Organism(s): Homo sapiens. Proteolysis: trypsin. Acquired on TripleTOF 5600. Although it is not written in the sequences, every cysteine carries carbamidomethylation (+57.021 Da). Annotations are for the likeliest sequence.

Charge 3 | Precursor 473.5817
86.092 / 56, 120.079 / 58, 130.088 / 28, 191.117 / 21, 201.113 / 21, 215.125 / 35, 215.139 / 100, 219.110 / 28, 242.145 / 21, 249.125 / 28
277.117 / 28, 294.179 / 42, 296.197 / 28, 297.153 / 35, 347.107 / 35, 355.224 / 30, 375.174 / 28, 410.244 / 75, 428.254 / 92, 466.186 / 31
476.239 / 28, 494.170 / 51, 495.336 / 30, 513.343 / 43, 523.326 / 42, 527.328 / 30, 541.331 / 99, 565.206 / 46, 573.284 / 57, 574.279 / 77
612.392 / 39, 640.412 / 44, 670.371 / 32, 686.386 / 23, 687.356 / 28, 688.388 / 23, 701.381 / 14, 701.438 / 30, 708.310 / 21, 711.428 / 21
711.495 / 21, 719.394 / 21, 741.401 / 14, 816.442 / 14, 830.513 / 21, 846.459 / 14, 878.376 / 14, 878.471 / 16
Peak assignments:
215.139: y2 +PV
375.174: y3 +C
708.310: y6 +FEG
428.254: b5
541.331: b6 +I
640.412: b7 +V
711.428: b8 +A
297.153: b4-18
410.244: b5-18
523.326: b6-18
513.343: a6
347.107: internal EGC
120.079: immonium F
Peptide: LGGSLIVAFEGCPV
Conf.: 90%
Modified residues: only the fixed ones
Share of listed intensity explained: 40%
Backbone bonds with an ion: 6 of 13
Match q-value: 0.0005
Protein's organism: Homo sapiens
Order not fixed by the main ion series: L1-L5, F9-G11, P13-V14